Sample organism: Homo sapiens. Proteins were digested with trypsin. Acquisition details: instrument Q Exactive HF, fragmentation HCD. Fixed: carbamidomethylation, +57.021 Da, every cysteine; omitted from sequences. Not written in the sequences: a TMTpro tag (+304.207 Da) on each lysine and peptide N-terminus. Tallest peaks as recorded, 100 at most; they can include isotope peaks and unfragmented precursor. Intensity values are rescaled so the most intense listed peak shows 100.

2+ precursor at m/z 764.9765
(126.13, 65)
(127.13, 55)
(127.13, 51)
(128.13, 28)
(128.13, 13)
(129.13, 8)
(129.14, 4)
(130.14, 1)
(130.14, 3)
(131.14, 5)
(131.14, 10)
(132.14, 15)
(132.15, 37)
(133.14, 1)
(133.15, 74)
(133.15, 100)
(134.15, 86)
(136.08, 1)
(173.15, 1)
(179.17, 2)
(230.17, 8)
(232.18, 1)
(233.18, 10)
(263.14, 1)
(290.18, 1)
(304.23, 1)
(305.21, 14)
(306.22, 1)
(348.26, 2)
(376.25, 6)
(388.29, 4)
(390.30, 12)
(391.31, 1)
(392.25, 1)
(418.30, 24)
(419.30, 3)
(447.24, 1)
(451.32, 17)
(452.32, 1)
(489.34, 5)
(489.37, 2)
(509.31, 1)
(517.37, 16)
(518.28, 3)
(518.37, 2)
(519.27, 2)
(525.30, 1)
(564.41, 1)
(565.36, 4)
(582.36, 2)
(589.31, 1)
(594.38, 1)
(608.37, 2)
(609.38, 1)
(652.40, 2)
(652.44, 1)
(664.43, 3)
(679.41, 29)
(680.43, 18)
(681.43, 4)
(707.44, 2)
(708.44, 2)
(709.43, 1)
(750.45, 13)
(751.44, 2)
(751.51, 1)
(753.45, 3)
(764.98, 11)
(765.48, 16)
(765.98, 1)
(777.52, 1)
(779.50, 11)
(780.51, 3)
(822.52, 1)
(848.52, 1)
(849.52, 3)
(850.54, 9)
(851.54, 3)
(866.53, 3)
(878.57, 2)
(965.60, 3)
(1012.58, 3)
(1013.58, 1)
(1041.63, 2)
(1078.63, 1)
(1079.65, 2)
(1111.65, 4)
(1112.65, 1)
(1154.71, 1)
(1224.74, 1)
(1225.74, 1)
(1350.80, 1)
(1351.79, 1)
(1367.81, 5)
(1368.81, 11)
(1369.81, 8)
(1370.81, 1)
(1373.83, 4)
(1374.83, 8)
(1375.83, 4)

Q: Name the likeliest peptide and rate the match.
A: IVYVAPMK (0.99)

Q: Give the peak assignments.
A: 126.13 -> reporter, 127.13 -> reporter, 127.13 -> reporter, 128.13 -> reporter, 128.13 -> reporter, 129.13 -> reporter, 129.14 -> reporter, 130.14 -> reporter, 130.14 -> reporter, 131.14 -> reporter, 131.14 -> reporter, 132.14 -> reporter, 132.15 -> reporter, 133.14 -> reporter, 133.15 -> reporter, 133.15 -> reporter, 134.15 -> reporter, 136.08 -> imm(Y), 263.14 -> int. VY, 305.21 -> cleaved tag, 306.22 -> cleaved tag isotope, 390.30 -> a1, 391.31 -> a1 isotope, 418.30 -> b1, 419.30 -> b1 isotope, 451.32 -> y1, 452.32 -> y1 isotope, 489.37 -> a2, 517.37 -> b2, 518.37 -> b2 isotope, 582.36 -> y2, 679.41 -> y3, 680.43 -> b3, 681.43 -> b3 isotope, 750.45 -> y4, 751.51 -> a4, 764.98 -> parent 2+, 765.48 -> parent 2+ isotope, 765.98 -> parent 2+ 2nd isotope, 779.50 -> b4, 780.51 -> b4 isotope, 849.52 -> y5, 850.54 -> b5, 851.54 -> b5 isotope, 1012.58 -> y6, 1013.58 -> y6 isotope, 1078.63 -> b7, 1111.65 -> y7, 1112.65 -> y7 isotope